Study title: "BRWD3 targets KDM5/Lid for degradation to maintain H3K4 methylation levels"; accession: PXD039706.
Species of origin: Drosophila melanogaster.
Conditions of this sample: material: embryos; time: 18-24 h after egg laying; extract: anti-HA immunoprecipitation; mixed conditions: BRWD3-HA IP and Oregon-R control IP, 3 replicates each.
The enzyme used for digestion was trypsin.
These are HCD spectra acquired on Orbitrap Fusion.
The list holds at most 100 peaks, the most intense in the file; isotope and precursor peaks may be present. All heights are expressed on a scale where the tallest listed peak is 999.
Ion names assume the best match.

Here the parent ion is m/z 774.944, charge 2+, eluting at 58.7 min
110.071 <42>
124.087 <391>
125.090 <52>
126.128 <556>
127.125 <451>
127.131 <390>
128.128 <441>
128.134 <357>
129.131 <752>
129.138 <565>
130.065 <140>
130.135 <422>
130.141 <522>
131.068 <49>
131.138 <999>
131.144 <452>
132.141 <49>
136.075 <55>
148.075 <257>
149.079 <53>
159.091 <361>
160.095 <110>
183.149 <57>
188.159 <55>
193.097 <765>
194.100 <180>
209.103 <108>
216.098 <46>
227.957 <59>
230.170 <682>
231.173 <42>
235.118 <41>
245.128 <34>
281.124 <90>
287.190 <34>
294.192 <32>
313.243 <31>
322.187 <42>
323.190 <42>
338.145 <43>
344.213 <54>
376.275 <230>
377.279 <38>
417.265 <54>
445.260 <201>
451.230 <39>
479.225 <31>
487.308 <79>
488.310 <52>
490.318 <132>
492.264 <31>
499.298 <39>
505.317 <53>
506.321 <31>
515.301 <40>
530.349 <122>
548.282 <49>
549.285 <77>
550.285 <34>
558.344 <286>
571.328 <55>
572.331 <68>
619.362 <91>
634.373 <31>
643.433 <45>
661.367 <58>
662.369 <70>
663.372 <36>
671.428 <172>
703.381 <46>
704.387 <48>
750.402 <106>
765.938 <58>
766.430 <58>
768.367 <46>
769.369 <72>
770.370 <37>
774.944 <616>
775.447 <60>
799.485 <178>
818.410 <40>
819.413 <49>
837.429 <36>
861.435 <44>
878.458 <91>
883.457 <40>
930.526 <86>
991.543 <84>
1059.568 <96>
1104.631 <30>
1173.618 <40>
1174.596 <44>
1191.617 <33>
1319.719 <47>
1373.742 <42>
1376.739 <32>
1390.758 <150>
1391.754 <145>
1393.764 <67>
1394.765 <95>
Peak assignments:
126.128 tag reporter
127.125 tag reporter
127.131 tag reporter
128.128 tag reporter
128.134 tag reporter
129.131 tag reporter
129.138 tag reporter
130.135 tag reporter
130.141 tag reporter
131.138 tag reporter
131.144 tag reporter
132.141 tag reporter isotope
230.170 whole tag
231.173 whole tag isotope
287.190 b1
344.213 b2
376.275 y1
377.279 y1 isotope
417.265 a3
445.260 b3
490.318 y2
530.349 a4
558.344 b4
619.362 y3
643.433 a5
671.428 b5
750.402 y4
765.938 precursor-H2O²⁺
766.430 precursor-NH3²⁺
774.944 precursor²⁺
775.447 precursor²⁺ isotope
799.485 b6
861.435 y5-NH3
878.458 y5
930.526 b7
991.543 y6
1059.568 b8
1104.631 y7
1173.618 b9
Best candidate: (+229.16)-GGTLIQMENK(+229.16) - high, 99%
Calculated mass: 1547.8747 Da | Intensity explained: 66% | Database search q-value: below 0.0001